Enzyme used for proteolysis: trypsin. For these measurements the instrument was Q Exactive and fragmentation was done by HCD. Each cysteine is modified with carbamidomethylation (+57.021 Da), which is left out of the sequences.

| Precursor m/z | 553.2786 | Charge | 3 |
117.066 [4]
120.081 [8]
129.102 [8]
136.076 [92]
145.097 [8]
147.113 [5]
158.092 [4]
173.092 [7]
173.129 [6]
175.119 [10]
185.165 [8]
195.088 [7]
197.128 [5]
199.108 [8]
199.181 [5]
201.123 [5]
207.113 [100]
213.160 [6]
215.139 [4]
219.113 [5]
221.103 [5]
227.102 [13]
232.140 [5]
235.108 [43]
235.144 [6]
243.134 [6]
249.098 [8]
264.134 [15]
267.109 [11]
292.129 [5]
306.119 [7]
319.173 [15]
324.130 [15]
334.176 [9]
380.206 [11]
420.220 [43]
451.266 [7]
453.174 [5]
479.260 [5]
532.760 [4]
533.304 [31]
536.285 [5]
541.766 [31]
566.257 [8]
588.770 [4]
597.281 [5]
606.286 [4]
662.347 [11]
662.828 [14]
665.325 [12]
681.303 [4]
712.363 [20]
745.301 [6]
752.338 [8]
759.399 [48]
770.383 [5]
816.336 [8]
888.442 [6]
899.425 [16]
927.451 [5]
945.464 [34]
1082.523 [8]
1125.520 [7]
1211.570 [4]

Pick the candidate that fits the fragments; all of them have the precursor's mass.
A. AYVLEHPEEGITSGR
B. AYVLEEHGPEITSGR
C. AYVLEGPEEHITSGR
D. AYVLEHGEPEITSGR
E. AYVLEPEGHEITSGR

D, AYVLEHGEPEITSGR. Matched fragment ions of the b and y series: 15 for A, 18 for B, 14 for C, 21 for D and 15 for E.

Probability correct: 0.99
Ions assigned: Y immonium at 136.076, y1-NH3 at 158.092, y1 at 175.119, VL-CO internal at 185.165, HG internal at 195.088, IT-H2O internal at 197.128, EP-CO internal at 199.108, a2 at 207.113, VL internal at 213.160, IT internal at 215.139, EP internal at 227.102, y2 at 232.140, b2 at 235.108, LE internal at 243.134, EH-H2O internal at 249.098, EH internal at 267.109, EHG-H2O internal at 306.119, y3 at 319.173, EHG internal at 324.130, b3 at 334.176, y7++ at 380.206, y4 at 420.220, EHGE internal at 453.174, VLEH internal at 479.260, y10-H2O++ at 532.760, y5 at 533.304, y10++ at 541.766, y11-H2O++ at 597.281, y11++ at 606.286, y6 at 662.347, y12++ at 662.828, y13++ at 712.363, y7 at 759.399, b7 at 770.383, y8 at 888.442, b8 at 899.425, y9-H2O at 927.451, y9 at 945.464, y10 at 1082.523, b10 at 1125.520, y11 at 1211.570